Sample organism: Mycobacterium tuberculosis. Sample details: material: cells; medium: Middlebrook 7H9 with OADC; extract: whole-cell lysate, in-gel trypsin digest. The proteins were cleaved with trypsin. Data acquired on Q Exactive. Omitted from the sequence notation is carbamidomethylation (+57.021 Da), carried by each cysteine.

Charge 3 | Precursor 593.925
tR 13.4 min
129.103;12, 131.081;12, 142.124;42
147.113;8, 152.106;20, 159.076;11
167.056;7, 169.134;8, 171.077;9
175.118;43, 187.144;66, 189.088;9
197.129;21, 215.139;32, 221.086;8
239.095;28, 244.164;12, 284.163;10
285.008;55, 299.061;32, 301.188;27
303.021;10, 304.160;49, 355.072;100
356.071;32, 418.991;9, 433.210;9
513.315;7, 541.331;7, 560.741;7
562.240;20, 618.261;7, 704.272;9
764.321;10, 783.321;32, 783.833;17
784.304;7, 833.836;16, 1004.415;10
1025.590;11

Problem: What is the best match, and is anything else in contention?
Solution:
1. LTSAGDDAERSDEEER	high, 99%

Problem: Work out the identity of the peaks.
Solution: 175.118 = y1, 187.144 = a2, 197.129 = b2-18, 215.139 = b2, 284.163 = b3-18, 304.160 = y2, 433.210 = y3, 560.741 = y9^2+, 562.240 = y4, 618.261 = y10^2+, 704.272 = y12^2+, 764.321 = y6, 783.321 = y14^2+, 833.836 = y15^2+

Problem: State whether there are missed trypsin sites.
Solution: 1, namely after R10.

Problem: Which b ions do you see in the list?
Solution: b2.